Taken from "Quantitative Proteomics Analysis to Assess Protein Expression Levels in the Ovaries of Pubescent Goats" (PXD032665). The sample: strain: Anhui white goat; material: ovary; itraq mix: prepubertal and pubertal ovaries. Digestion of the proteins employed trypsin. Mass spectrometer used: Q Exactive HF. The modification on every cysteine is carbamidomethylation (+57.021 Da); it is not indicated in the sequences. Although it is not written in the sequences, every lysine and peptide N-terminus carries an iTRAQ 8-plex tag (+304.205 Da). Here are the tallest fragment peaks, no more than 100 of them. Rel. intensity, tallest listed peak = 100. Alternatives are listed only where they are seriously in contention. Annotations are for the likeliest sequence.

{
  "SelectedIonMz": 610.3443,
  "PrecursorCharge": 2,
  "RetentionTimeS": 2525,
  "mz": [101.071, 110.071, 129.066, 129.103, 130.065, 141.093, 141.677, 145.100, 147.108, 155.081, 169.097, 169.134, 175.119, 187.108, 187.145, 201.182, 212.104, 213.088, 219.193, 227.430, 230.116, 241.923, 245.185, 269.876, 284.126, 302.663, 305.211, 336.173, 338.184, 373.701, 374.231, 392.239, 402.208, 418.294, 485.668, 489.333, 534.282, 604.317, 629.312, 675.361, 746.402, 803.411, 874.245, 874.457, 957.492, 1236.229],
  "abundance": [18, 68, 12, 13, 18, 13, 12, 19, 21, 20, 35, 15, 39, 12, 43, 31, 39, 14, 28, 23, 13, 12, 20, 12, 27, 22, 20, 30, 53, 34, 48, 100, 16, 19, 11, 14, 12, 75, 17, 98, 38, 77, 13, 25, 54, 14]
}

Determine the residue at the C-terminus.
Leucine or isoleucine, symbol L/I.

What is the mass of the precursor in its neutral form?
Result 1218.674 Da; calc: (m/z − 1.00728) × 2.

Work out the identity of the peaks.
| m/z | ion |
|---|---|
| 245.185 | y2+ |
| 392.239 | b1+ |
| 604.317 | b3+ |
| 675.361 | b4+ |
| 746.402 | b5+ |
| 803.411 | b6+ |
| 874.457 | b7+ |
| 957.492 | b8-H2O+ |
| 305.211 | tag ion |

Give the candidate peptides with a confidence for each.
SPDAAGATIL
Probability: 0.99

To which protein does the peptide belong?
Glutathione hydrolase (GGT7, A0A452FS69), residues 657 to 666; number of other genes with the same peptide: 1.

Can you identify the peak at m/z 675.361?
mz=675.361; ion=b4+; description=the first 4 residues (SPDA), charge 1+

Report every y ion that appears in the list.
y2.